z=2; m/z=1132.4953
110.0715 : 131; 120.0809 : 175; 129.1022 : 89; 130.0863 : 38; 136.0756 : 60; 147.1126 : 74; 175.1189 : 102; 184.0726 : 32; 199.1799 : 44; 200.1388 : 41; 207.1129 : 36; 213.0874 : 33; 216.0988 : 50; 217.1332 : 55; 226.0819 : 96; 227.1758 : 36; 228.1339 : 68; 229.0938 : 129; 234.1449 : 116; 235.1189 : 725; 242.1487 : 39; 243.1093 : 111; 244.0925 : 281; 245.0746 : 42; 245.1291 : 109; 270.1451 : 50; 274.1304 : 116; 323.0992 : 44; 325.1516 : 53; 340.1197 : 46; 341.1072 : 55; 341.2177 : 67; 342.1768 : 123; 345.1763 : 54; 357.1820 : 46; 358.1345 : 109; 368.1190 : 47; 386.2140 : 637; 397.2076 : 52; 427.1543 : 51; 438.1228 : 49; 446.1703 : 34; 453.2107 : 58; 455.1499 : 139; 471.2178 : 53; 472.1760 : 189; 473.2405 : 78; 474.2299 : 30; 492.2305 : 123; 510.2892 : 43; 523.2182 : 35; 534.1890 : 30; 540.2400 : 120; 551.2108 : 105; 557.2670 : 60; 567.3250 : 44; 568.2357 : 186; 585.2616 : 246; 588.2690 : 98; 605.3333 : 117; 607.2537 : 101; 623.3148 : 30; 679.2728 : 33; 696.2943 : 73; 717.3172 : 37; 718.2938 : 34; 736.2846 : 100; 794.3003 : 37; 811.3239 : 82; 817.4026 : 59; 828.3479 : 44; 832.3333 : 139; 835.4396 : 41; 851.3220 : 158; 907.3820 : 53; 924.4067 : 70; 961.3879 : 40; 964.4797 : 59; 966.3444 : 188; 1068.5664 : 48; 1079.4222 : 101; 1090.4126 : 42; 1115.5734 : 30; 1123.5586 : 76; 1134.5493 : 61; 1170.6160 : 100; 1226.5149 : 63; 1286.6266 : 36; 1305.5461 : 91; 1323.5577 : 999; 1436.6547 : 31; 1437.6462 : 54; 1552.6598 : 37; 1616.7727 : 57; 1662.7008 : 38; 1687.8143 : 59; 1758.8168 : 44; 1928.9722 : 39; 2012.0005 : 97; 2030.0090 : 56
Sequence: NENNLQDIPFIDDEDEESK
Probability: 0.99
Modifications: none; Precursor mass error: -0.2 ppm; Matched intensity: 52%; Bonds covered: 14 of 18; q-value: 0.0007; Order not fixed by the main ion series: N1-E2, Q6-D7, D13-E14
Annotated peaks:
y1 147.11
y2 234.14
y4 492.23
y5 607.25
y7 851.32
y8 966.34
y9 1079.42
y10 1226.51
y11 1323.56
y12 1436.65
b2 244.09
b3 358.13
b4 472.18
b5 585.26
b7 828.35
y1-H2O 129.10
y1-NH3 130.09
y3-H2O 345.18
y6-H2O 718.29
y11-H2O 1305.55
y14-NH3 1662.70
b2-H2O 226.08
b3-H2O 340.12
b3-NH3 341.11
b4-NH3 455.15
b5-NH3 568.24
b6-NH3 696.29
b7-NH3 811.32
b8-NH3 924.41
a2 216.10
a5 557.27
int(NL-CO) 200.14
int(PF-CO) 217.13
int(NL) 228.13
int(NN) 229.09
int(LQ) 242.15
int(DE) 245.07
int(PF) 245.13
int(NNL) 342.18
int(ENNL) 471.22
int(DIPF) 473.24
int(PFIDD) 588.27
F immonium 120.08

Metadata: Species in the dataset: Spodoptera frugiperda and Trichoplusia ni. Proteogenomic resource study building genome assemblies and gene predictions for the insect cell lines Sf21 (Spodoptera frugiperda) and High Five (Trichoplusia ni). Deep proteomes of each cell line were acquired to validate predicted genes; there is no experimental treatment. The sample: strain: Sf21; material: cells; extract: tryptic peptides, high pH reversed-phase prefractionated; method: MaxQuant Andromeda peak list, HCD FTMS. Protein digestion was performed with trypsin. Charge deconvolution was applied to those fragments whose charge was readable.